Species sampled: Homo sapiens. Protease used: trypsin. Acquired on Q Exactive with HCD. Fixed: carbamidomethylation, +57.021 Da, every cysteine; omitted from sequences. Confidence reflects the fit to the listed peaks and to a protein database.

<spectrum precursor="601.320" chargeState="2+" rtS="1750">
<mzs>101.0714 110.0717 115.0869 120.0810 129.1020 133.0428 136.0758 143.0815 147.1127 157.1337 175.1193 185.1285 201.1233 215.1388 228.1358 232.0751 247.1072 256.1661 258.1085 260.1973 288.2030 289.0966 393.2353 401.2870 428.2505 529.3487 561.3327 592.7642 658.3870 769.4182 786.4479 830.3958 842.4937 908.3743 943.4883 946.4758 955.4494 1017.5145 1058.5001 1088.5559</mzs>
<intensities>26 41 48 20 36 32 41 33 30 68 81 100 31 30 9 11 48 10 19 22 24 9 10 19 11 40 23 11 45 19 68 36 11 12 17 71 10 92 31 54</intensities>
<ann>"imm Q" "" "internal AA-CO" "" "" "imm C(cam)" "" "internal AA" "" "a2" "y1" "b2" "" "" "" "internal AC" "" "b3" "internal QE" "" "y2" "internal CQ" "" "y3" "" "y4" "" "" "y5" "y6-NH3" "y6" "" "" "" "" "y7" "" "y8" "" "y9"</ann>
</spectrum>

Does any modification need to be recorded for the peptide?
Negative.

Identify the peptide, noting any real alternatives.
- IAACQEQILR, probability 99%

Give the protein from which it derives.
Programmed cell death protein 2-like (PDCD2L, Q9BRP1), residues 257 to 266.